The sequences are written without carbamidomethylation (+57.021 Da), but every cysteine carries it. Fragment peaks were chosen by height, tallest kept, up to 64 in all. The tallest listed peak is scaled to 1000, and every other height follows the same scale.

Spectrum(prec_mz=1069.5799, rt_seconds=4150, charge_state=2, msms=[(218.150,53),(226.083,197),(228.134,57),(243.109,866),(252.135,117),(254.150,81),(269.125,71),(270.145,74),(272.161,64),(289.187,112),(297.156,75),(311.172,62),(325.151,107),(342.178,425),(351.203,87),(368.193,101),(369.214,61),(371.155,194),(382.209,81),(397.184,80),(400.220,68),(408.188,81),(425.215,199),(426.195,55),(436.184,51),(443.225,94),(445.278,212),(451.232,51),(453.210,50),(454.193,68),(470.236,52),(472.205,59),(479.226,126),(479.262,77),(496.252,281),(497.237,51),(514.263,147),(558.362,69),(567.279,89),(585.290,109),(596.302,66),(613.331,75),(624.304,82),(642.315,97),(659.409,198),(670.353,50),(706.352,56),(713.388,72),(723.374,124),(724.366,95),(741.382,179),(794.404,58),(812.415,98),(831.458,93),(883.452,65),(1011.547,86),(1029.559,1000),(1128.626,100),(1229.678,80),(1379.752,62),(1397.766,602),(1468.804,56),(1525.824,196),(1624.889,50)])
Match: NQVTAVGAPATVPTGDTIGVAAK, 0.99
Modified residues: none
Formula: C92H156N26O32
Calculated mass: 2137.1379 Da
Precursor mass error: +3.4 ppm
Intensity explained: 78%
Backbone bonds with an ion: 16 of 22
Annotated peaks: y2 at 218.150 | b2-NH3 at 226.083 | internal-QV at 228.134 | b2 at 243.109 | internal-PAT-H2O at 252.135 | internal-PAT at 270.145 | y3-NH3 at 272.161 | y3 at 289.187 | internal-GAPA at 297.156 | b3-NH3 at 325.151 | b3 at 342.178 | internal-PATV at 369.214 | internal-PTGD at 371.155 | internal-QVTA at 400.220 | b4-H2O at 425.215 | b4-NH3 at 426.195 | b4 at 443.225 | y5 at 445.278 | internal-PTGDT at 472.205 | b5-H2O at 496.252 | b5-NH3 at 497.237 | b5 at 514.263 | y6 at 558.362 | internal-PTGDTI at 585.290 | b6-NH3 at 596.302 | b6 at 613.331 | y7 at 659.409 | b7 at 670.353 | b8-H2O at 723.374 | b8-NH3 at 724.366 | y9 at 831.458 | y11-H2O at 1011.547 | y11 at 1029.559 | y12 at 1128.626 | y13 at 1229.678 | y15-H2O at 1379.752 | y15 at 1397.766 | y16 at 1468.804 | y17 at 1525.824 | y18 at 1624.889

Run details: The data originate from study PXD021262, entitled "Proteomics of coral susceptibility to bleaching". The protein sample was treated with trypsin for digestion. Recorded with HCD fragmentation (instrument: Q Exactive).